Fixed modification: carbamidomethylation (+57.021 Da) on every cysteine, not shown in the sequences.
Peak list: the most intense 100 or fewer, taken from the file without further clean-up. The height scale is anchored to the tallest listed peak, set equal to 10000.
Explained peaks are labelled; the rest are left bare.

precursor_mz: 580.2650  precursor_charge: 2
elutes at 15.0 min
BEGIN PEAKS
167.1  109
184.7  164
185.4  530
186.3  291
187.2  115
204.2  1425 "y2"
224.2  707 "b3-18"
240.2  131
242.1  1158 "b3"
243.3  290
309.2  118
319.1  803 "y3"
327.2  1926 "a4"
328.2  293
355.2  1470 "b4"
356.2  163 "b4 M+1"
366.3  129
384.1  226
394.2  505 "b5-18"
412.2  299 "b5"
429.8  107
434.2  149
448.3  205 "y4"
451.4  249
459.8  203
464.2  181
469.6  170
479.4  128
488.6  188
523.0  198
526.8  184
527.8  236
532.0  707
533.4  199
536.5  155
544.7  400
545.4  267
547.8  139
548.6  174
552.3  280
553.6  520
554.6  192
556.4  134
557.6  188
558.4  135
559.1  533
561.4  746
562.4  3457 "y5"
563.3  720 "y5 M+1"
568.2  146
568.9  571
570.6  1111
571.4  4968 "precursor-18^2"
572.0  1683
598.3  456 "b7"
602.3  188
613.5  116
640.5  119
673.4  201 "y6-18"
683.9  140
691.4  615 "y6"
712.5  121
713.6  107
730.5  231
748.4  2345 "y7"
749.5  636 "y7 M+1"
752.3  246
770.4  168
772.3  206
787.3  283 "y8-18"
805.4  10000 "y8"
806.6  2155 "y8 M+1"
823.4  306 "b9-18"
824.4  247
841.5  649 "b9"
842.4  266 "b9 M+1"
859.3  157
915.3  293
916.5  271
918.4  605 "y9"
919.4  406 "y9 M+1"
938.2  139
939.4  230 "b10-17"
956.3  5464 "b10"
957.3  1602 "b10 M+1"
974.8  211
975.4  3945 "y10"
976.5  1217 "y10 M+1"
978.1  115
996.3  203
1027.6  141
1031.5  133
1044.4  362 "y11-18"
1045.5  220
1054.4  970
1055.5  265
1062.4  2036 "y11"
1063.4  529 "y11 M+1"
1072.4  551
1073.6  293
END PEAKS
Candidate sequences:
  PSGLGGENEDGK (0.99)
Mods: none
Theoretical neutral mass: 1158.5153 Da
Termini: one end was not made by the enzyme
Order taken from the database: G11-K12

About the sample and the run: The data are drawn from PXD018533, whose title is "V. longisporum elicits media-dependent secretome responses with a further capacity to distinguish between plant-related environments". Sample organism: Verticillium longisporum. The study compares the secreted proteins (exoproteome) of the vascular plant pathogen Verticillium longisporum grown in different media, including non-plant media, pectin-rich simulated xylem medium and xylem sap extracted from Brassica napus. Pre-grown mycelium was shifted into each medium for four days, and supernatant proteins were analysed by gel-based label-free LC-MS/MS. Sample details: strain: Vl43; material: culture supernatant (exoproteome); medium: simulated xylem medium; time: 4 days in test medium after 4 days pre-culture. Digested with trypsin. Spectra were recorded on LTQ Orbitrap Velos using CID fragmentation. Fragment tolerance: 0.5 m/z.